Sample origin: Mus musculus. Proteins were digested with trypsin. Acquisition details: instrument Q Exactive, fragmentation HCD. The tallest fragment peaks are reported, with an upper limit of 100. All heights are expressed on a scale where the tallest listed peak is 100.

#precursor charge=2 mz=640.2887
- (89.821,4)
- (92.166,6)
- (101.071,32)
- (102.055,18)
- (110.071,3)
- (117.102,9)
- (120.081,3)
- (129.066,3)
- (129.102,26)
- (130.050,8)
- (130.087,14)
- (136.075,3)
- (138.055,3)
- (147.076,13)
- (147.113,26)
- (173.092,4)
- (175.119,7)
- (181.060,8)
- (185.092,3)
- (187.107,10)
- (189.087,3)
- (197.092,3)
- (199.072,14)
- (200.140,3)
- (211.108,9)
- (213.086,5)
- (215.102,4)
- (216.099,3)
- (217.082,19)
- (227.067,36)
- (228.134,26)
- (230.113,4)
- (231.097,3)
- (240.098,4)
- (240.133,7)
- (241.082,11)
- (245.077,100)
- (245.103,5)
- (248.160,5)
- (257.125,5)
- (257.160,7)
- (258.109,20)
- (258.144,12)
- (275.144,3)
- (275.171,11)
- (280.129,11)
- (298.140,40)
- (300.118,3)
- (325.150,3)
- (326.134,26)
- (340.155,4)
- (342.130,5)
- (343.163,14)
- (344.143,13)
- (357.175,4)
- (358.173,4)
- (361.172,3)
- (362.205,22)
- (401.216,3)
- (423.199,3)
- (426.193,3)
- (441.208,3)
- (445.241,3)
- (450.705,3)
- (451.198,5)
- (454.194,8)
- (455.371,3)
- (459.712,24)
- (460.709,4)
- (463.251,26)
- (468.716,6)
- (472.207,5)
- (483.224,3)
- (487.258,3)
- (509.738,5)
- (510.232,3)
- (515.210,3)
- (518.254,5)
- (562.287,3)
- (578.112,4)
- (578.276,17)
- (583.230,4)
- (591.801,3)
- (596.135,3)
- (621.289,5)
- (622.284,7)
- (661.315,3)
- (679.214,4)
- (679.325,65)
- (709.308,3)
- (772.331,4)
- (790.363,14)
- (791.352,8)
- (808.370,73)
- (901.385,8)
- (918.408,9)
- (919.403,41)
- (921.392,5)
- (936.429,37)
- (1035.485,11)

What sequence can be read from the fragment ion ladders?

Given a precursor m/z of 640.2887 and a charge of 2+, the neutral mass equals 1278.563 Da.

y ions read from the C-terminal end; the starting point is water plus a proton (19.018):
y1 147.113: +128.095 = K
y2 275.171: +128.058 = Q
y3 362.205: +87.034 = S
y4 463.251: +101.046 = T
y5 578.276: +115.025 = D
y6 679.325: +101.049 = T
y7 808.370: +129.045 = E
y8 936.429: +128.059 = Q
y9 1035.485: +99.056 = V
From: last y ion; to: whole peptide (MH+); difference: 244.09 = possibly D + E, or M(+15.99) + P (order not shown)

Start at 1.007 (a proton) and follow the b series from the N-terminus:
b2 245.077: +244.070 = possibly D + E, or M(+15.99) + P (order not shown)
b3 344.143: +99.066 = V
b4 472.207: +128.064 = Q

Combined: [gap 244.070]VQETDTSQK. These steps give only the mass of each gap.

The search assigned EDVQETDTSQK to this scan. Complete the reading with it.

- ED: calculated 244.070, observed 244.070
Calculated mass 1278.558 Da; observed 1278.563 Da.

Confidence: 99%
Interpreted peaks: 147.113 is y1 | 275.171 is y2 | 362.205 is y3 | 463.251 is y4 | 578.276 is y5 | 679.325 is y6 | 808.370 is y7 | 936.429 is y8 | 468.716 is y8^2+ | 1035.485 is y9 | 518.254 is y9^2+ | 245.077 is b2 | 344.143 is b3 | 472.207 is b4 | 129.102 is y1-H2O | 130.087 is y1-NH3 | 257.160 is y2-H2O | 258.144 is y2-NH3 | 445.241 is y4-H2O | 661.315 is y6-H2O | 790.363 is y7-H2O | 791.352 is y7-NH3 | 918.408 is y8-H2O | 919.403 is y8-NH3 | 459.712 is y8-H2O^2+ | 509.738 is y9-NH3^2+ | 227.067 is b2-H2O | 326.134 is b3-H2O | 454.194 is b4-H2O | 583.230 is b5-H2O | 102.055 is a1 | 217.082 is a2 | 187.107 is internal DV-CO | 189.087 is internal TS | 200.140 is internal VQ-CO | 213.086 is internal ET-H2O | 215.102 is internal DV | 216.099 is internal SQ | 228.134 is internal VQ | 230.113 is internal QE-CO | 231.097 is internal ET | 240.098 is internal QE-H2O | 258.109 is internal QE | 343.163 is internal DVQ | 357.175 is internal VQE | 101.071 is immonium Q